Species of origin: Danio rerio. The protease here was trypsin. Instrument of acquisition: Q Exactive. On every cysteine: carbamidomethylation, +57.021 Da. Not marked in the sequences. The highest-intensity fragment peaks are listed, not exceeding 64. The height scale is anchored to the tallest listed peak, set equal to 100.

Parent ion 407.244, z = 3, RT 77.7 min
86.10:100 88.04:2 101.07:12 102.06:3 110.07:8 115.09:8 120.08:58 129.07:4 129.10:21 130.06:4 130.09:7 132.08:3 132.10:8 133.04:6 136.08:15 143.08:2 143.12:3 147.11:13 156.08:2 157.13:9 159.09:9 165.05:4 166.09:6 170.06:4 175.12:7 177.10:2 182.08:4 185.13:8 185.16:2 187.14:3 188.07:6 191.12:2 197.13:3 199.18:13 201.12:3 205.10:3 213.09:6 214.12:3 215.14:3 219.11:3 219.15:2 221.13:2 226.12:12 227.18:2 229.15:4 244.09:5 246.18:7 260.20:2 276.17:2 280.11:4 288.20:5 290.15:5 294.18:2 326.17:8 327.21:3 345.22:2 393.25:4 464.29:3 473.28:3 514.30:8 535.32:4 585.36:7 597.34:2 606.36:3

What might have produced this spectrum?
FKPQLAAAFVK
Match probability: 99%

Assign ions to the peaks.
{"imm L/I": 86.10, "imm Q": 101.07, "internal AA-CO": 115.09, "imm F": 120.08, "y1-H2O": 129.10, "y1-NH3": 130.09, "internal AA": 143.08, "y1": 147.11, "internal LA-CO": 157.13, "internal LA": 185.13, "internal AF-CO": 191.12, "y3++": 197.13, "internal AAA": 214.12, "internal AF": 219.11, "internal PQ": 226.12, "y2-NH3": 229.15, "y2": 246.18, "b2": 276.17, "internal AAF": 290.15, "a3": 345.22, "y3": 393.25, "y4": 464.29, "y5": 535.32, "b5-NH3": 597.34, "y6": 606.36}